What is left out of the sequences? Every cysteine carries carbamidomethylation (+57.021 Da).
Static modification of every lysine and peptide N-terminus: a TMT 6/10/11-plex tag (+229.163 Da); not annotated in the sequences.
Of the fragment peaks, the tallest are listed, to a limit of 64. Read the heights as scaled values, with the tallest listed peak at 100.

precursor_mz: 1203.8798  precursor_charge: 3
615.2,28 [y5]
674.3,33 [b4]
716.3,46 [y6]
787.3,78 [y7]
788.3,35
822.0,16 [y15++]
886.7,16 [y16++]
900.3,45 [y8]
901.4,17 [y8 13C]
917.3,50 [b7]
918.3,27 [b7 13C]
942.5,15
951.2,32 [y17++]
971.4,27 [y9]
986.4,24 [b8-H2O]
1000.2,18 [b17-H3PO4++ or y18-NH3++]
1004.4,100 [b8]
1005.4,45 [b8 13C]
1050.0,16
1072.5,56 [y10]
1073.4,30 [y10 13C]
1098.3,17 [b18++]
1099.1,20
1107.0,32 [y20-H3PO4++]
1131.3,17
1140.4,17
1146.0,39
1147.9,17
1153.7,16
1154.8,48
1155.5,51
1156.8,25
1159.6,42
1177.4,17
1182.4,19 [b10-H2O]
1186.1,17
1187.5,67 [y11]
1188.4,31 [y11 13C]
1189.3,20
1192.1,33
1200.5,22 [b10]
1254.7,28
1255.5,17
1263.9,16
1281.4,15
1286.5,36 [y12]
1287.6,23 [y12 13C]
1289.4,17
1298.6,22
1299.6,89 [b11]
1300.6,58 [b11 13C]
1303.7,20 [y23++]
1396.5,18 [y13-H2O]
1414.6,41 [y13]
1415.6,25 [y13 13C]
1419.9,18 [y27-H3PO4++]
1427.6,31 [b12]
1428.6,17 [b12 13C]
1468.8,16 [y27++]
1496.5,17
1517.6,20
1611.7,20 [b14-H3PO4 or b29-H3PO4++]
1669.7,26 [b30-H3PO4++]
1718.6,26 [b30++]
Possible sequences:
- DISEGGESPVVQS[Phospho]DEEEVQVDTALATSHTDR, probability 0.98
PTMs: phosphorylation on S13
Molecular formula: C142[13C]4H235N39[15N]O64P
Monoisotopic mass: 3608.6206 Da
Mass error: -0.8 ppm
Bonds covered: 19 of 30
Protein's organism: Homo sapiens
Measured neutral mass: 3608.618 Da
Order not fixed by the main ion series: D1-E4, G5-E7, P9-V10, S13-D14, E17-V18, S27-D30

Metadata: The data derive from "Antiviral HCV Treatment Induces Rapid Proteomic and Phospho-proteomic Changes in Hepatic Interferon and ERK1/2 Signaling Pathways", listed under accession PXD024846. The sample was sourced from Homo sapiens. Experimental condition: material: liver biopsy; clinical group: chronic hepatitis C virus infection; treatment: before and after direct-acting antiviral therapy mixed in TMT plex. Analysis was carried out on Orbitrap Fusion. Expect fragment mass errors of up to 0.5 m/z.